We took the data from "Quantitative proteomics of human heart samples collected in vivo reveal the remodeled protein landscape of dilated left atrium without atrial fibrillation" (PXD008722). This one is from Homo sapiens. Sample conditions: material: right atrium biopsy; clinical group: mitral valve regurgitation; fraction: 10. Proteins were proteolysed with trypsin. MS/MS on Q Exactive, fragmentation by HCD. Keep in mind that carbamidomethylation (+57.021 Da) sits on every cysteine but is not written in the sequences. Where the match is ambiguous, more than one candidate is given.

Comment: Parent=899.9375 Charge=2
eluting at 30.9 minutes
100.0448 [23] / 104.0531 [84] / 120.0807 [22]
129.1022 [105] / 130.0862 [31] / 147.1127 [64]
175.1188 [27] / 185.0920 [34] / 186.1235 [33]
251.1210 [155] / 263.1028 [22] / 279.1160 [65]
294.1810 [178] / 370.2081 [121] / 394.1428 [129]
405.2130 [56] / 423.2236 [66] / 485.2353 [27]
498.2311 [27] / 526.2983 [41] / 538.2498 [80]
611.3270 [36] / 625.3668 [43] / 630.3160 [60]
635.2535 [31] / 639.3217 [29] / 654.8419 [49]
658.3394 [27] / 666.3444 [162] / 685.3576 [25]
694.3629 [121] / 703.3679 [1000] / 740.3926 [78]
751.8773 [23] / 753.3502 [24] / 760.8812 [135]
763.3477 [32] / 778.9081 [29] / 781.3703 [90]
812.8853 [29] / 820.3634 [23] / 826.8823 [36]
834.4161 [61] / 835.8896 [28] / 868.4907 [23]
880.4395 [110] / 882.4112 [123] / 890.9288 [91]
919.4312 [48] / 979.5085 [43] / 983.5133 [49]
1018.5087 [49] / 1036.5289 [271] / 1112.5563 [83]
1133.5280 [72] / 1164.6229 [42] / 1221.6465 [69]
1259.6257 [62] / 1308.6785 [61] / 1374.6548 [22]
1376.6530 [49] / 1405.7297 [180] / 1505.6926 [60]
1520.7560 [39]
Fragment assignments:
147.1127 y1
294.1810 y2
423.2236 y3
538.2498 y4
666.3444 y5
781.3703 y6
880.4395 y7
979.5085 y8
1036.5289 y9
1164.6229 y10
1221.6465 y11
611.3270 y11^2+
1308.6785 y12
654.8419 y12^2+
1405.7297 y13
703.3679 y13^2+
1520.7560 y14
760.8812 y14^2+
834.4161 y15^2+
279.1160 b2
394.1428 b3
635.2535 b6
763.3477 b7
820.3634 b8
919.4312 b9
1018.5087 b10
1133.5280 b11
1376.6530 b13
1505.6926 b14
753.3502 b14^2+
826.8823 b15^2+
129.1022 y1-H2O
130.0862 y1-NH3
405.2130 y3-H2O
694.3629 y13-H2O^2+
751.8773 y14-H2O^2+
251.1210 a2
890.9288 prec-H2O^2+
185.0920 internal-PS
186.1235 internal-GK
263.1028 internal-FD
370.2081 internal-PSGK
526.2983 internal-PSGKGV
104.0531 Imm-M
120.0807 Imm-F
Peptide: MFDPSGKGVVN[Deamidated]KDEFK, probability 0.99
Calculated mass: 1797.8607 Da
Explained intensity: 84%
Backbone bonds with an ion: 15 of 15
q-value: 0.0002
Measured neutral mass: 1797.860 Da
Stretches of unproven order: none